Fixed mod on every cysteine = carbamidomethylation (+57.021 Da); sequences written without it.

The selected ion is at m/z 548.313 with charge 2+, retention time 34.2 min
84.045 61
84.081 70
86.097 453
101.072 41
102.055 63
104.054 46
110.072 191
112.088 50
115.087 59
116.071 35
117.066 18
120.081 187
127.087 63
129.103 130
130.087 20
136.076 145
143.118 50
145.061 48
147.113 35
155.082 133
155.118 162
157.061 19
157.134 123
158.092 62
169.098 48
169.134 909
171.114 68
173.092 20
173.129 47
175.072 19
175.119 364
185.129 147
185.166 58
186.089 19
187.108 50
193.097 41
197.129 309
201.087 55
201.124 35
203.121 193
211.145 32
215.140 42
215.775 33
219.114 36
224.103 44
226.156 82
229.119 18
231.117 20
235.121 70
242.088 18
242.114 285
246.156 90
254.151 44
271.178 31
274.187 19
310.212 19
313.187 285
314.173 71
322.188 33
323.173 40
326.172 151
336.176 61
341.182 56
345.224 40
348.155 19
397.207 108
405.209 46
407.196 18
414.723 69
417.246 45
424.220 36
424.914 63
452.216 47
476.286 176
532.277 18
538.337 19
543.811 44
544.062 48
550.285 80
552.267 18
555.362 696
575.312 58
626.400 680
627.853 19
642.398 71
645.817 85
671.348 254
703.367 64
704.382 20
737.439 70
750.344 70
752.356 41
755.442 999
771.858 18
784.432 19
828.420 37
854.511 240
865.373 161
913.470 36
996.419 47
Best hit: SGPVEAPLVAR
Match probability: 99%
Calculated mass: 1094.6084 Da
Share of listed intensity explained: 64%
Bond coverage: 8 of 10
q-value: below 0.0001
Protein match: Epimerase, PhzF homolog (FRAAL2403, Q0RN41)
Protein's organism: Frankia alni
Precursor neutral mass: 1094.611 Da
Order taken from the database: S1-G2, P7-L8
Identified fragments:
ion	m/z
immonium E-H2O	84.045
immonium L/I	86.097
immonium E	102.055
immonium R-NH3	112.088
a2	117.066
GP-CO internal	127.087
VA-CO internal	143.118
b2	145.061
GP internal	155.082
y1-NH3	158.092
AP internal	169.098
PV-CO internal	169.134
VA internal	171.114
EA-CO internal	173.092
y1	175.119
PV internal	197.129
EA internal	201.087
VE-CO internal	201.124
PL internal	211.145
b3-H2O	224.103
VE internal	229.119
b3	242.114
y2	246.156
GPV internal	254.151
PLV internal	310.212
a4	313.187
b4-H2O	323.173
PVE internal	326.172
b4	341.182
y3	345.224
PVEA internal	397.207
b5-H2O	452.216
y9²⁺	476.286
y5-NH3	538.337
y5	555.362
y6	626.400
y7	755.442
y8	854.511

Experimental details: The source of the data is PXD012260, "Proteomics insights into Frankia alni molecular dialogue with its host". Organism: Frankia alni ACN14a. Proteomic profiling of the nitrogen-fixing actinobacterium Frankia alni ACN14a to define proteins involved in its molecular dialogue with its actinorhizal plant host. Conditions of this sample: strain: ACN14a. The protein sample was treated with trypsin for digestion. Instrument of acquisition: Q Exactive.